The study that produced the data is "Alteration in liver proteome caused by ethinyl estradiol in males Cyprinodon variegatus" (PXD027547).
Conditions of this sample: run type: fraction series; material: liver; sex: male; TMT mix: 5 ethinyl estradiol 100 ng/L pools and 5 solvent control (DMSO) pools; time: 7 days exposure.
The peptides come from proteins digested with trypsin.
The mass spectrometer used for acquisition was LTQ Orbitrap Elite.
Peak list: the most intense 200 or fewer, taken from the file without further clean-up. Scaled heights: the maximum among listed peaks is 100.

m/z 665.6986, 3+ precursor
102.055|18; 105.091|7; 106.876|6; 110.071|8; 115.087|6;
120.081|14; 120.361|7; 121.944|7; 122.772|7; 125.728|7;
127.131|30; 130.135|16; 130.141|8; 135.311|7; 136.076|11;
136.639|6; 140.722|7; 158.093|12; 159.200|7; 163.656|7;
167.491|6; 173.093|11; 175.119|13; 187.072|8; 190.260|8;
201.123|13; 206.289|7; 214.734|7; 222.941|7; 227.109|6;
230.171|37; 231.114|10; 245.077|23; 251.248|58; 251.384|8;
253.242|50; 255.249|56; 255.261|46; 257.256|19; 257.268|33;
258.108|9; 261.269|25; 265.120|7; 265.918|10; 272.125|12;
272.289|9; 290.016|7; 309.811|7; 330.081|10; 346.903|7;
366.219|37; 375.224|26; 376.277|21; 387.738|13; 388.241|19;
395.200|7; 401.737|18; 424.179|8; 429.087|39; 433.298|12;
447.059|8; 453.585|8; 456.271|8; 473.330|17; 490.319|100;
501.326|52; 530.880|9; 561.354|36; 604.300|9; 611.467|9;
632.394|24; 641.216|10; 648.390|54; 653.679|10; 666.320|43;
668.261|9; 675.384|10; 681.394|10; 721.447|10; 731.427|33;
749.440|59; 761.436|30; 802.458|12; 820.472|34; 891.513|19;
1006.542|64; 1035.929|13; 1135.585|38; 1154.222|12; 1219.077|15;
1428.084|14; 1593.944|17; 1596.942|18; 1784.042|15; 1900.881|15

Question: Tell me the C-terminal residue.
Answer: That is lysine (K).

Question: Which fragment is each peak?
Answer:
376.28 → y(1) +K[TMT6plex]
433.30 → y(2) +G
490.32 → y(3) +G
561.35 → y(4) +A
632.39 → y(5) +A
761.44 → y(6) +E
388.24 → b(2) +[TMT6plex]-GT
501.33 → b(3) +I
648.39 → b(4) +F
749.44 → b(5) +T
820.47 → b(6) +A
891.51 → b(7) +A
1006.54 → b(8) +D
1135.59 → b(9) +E
731.43 → b(5)-H2O
802.46 → b(6)-H2O
473.33 → a(3)
721.45 → a(5)
258.11 → internal AAD
272.13 → internal EAA
102.06 → imm E
120.08 → imm F
230.17 → cleaved tag
127.13 → reporter
130.14 → reporter
130.14 → reporter

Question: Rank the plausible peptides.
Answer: {"[TMT6plex]-GTIFTAADEVEAAGGK[TMT6plex]": "99%"}